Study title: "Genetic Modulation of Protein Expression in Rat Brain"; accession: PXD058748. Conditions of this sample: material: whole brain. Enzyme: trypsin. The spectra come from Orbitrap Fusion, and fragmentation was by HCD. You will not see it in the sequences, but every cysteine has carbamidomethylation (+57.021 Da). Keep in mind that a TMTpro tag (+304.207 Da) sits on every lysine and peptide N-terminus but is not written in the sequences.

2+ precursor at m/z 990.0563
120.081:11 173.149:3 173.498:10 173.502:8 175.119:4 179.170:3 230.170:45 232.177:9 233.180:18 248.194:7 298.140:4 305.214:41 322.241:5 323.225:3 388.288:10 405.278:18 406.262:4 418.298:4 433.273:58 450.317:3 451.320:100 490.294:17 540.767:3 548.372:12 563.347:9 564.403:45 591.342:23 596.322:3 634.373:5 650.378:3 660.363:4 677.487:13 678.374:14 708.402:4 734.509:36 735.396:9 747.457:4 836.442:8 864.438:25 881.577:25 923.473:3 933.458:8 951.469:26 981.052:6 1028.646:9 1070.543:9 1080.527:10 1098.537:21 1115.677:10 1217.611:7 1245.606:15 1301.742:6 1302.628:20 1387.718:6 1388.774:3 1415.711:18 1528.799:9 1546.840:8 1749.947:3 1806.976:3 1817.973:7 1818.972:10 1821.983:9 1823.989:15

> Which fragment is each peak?
451.32 is y1; 564.40 is y2; 677.49 is y3; 734.51 is y4; 881.58 is y5; 1028.65 is y6; 1115.68 is y7; 1301.74 is y9; 1388.77 is y10; 1546.84 is y12; 433.27 is b1; 490.29 is b2; 591.34 is b3; 678.37 is b4; 735.40 is b5; 864.44 is b6; 951.47 is b7; 1098.54 is b8; 1245.61 is b9; 1302.63 is b10; 1415.71 is b11; 1528.80 is b12; 660.36 is b4-H2O; 933.46 is b7-H2O; 1080.53 is b8-H2O; 405.28 is a1; 563.35 is a3; 650.38 is a4; 836.44 is a6; 923.47 is a7; 1070.54 is a8; 1217.61 is a9; 1387.72 is a11; 981.05 is parent-H2O²⁺; 120.08 is imm F; 305.21 is intact tag

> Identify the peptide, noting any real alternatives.
- QGTSGESFFGLLK (0.99)